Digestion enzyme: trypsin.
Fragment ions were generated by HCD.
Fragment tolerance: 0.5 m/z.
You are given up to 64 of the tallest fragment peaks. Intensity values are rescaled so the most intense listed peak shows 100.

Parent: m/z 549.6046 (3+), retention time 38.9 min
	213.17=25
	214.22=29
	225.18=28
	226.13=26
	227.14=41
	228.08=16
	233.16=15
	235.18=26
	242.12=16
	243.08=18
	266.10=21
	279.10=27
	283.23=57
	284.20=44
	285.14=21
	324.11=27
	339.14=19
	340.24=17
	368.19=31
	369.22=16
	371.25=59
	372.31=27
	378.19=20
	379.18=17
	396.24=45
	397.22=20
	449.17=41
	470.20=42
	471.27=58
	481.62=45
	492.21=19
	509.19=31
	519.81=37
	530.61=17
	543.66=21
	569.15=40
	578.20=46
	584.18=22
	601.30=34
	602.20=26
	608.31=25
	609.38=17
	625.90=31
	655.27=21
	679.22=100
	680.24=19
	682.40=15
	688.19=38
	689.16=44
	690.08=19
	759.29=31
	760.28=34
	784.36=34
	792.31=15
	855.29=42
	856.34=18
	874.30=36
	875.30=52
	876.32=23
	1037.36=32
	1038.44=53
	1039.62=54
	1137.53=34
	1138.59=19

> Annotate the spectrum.
679.22	y5
471.27	b4
578.20	y4
449.17	y3
784.36	b7
225.18	y3^2+
324.11	b3
584.18	b5
655.27	b6
543.66	precursor-H2O^3+
680.24	y5 isotope
792.31	y6

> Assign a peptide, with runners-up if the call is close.
1. SVHFIAEALTENC[Carbamidomethyl]R (firm, 99%)